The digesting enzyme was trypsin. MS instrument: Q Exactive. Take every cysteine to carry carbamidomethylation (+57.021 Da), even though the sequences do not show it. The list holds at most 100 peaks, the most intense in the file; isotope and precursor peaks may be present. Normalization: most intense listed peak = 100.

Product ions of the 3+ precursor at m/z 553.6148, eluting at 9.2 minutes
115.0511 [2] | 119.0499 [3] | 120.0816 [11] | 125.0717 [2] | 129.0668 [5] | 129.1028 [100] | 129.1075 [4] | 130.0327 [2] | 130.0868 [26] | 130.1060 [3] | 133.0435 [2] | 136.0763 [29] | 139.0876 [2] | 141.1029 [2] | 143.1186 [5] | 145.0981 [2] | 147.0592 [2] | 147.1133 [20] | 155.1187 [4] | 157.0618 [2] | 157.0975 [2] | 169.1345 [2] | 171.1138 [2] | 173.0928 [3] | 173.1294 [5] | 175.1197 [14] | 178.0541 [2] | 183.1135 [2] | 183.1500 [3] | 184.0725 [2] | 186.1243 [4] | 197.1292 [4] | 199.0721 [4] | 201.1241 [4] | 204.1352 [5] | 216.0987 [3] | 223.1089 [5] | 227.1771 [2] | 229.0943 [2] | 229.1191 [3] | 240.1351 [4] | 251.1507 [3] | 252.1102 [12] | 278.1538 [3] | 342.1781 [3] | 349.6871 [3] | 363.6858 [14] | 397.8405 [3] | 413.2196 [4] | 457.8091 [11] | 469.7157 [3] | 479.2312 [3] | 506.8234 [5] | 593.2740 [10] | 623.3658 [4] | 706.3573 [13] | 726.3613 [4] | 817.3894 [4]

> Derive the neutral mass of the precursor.
1657.823 Da, from (m/z − 1.00728) × 3.

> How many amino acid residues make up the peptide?
15 residues.

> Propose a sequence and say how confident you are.
KAHIM[Oxidation]EVQINGGSMK
How sure: near certain, 99%
Also possible: none

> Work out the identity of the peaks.
* 129.1028 = y1-H2O
* 130.0868 = y1-NH3
* 147.1133 = y1
* 183.1135 = b2-NH3
* 229.0943 = internal NGG
* 278.1538 = y2
* 342.1781 = internal INGG
* 363.6858 = b6++
* 413.2196 = b7++
* 479.2312 = y5
* 593.2740 = y6
* 706.3573 = y7
* 726.3613 = b6
* 817.3894 = y8-NH3

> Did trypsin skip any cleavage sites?
The enzyme failed to cut after K1, giving a count of 1.

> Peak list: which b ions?
b6 and b7.